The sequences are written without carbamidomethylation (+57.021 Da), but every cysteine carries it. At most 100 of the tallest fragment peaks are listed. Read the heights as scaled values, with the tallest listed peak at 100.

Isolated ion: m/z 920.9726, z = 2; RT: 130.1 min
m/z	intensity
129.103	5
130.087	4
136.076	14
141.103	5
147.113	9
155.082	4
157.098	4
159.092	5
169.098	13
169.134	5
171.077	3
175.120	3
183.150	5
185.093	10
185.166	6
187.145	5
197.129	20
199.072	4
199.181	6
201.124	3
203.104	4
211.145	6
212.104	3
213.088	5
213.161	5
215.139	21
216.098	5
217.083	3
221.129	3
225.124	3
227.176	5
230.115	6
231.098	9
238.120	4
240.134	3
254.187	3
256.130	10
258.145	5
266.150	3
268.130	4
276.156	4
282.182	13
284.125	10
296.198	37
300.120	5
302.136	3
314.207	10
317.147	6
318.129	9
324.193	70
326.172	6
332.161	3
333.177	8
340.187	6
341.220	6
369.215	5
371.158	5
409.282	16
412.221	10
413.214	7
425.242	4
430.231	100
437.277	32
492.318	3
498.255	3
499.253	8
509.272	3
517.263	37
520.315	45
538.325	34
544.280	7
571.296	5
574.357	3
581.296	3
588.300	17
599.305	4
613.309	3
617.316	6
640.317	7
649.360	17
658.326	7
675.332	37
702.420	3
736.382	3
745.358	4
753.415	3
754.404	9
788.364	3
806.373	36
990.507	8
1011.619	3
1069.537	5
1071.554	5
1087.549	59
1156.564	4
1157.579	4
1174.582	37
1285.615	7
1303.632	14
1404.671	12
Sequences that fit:
1. EIVLTQ(-nh3)SPALM(ox)AASPGEK [likely, 75%]
What each peak is: 129.103: y1-H2O; 130.087: y1-NH3; 141.103: internal PA-CO; 147.113: y1; 155.082: internal PG; 157.098: internal SP-CO; 169.098: internal PA; 171.077: internal Q(-nh3)S-CO; 185.093: internal SP; 185.166: internal IV-CO; 199.072: internal Q(-nh3)S; 212.104: internal AAS-H2O; 213.088: internal TQ(-nh3); 213.161: internal IV; 215.139: a2; 225.124: b2-H2O; 230.115: internal AAS; 238.120: internal SPA-H2O; 256.130: internal SPA; 258.145: y2-H2O; 276.156: y2; 282.182: internal PAL; 284.125: internal PGE; 300.120: internal TQ(-nh3)S; 314.207: a3; 324.193: b3-H2O; 326.172: internal LTQ(-nh3); 333.177: y3; 369.215: internal SPAL; 371.158: internal SPGE; 412.221: y4-H2O; 425.242: internal VLTQ(-nh3); 430.231: y4; 437.277: b4-H2O; 499.253: y5-H2O; 517.263: y5; 538.325: b5-H2O; 544.280: y11++; 571.296: internal PALM(ox)AA; 588.300: y6; 649.360: b6-H2O; 754.404: b7; 788.364: y8-H2O; 806.373: y8; 1069.537: y11-H2O; 1087.549: y11; 1156.564: y12-H2O; 1174.582: y12; 1285.615: y13

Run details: Cleaved with trypsin. Mass spectrometer Q Exactive HF, fragmentation HCD.